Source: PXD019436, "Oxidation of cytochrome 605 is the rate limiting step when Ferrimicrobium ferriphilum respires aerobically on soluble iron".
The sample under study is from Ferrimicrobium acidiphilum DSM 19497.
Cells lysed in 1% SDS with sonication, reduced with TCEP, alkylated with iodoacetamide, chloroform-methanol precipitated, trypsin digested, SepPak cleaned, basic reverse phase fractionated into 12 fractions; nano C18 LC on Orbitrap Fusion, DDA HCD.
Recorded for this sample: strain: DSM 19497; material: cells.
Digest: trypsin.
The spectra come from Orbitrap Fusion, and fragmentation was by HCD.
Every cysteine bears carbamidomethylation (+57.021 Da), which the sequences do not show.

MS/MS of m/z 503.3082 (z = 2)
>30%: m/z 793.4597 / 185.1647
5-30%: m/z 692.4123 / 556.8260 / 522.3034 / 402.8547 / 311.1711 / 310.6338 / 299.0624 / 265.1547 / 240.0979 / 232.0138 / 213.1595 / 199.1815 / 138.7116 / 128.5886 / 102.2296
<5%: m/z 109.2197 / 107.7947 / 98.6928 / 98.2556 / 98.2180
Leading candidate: LVTGLVFTR
Posterior probability: 0.75
Interpreted peaks: 522.3034 (y4+), 692.4123 (y6+), 793.4597 (y7+), 213.1595 (b2+), 185.1647 (a2+)